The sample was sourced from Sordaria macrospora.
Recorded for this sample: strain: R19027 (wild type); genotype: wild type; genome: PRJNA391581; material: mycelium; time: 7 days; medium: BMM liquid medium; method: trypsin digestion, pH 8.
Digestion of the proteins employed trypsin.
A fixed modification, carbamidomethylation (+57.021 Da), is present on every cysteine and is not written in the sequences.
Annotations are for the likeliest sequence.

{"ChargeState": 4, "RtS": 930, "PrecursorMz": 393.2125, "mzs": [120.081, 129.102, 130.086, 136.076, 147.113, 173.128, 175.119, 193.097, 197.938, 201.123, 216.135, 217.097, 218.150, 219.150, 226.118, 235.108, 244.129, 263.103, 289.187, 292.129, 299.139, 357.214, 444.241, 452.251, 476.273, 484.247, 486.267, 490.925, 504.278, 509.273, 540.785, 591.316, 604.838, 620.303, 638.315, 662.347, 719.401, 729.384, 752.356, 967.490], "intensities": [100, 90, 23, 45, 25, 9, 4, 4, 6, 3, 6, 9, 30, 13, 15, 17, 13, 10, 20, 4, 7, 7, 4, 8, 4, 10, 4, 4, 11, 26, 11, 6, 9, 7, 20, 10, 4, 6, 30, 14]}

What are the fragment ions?
y1 147.11, y2 218.15, y3 289.19, y4 452.25, y5 509.27, y6 638.32, y7 752.36, y9 967.49, y9^2 484.25, y10^2 540.79, y11^2 604.84, y12^2 662.35, y13^3 490.93, y1-H2O 129.10, y1-NH3 130.09, y2-NH3 201.12, y6-H2O 620.30, a2 219.15, internal SK 216.14, internal YA 235.11, internal DK 244.13, internal FD 263.10, internal GYA 292.13, internal DKL 357.21, internal FDKL 504.28, Imm-F 120.08, Imm-Y 136.08

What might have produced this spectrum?
VFDKLSKNEGYAAK 0.99

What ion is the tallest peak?
The peak at m/z 120.081 belongs to Imm-F, i.e. the immonium ion of phenylalanine.

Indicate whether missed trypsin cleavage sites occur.
Count: 2. Location: after K4 and K7.

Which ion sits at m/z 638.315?
mz=638.315; ion=y6; description=the last 6 residues (EGYAAK), charge 1+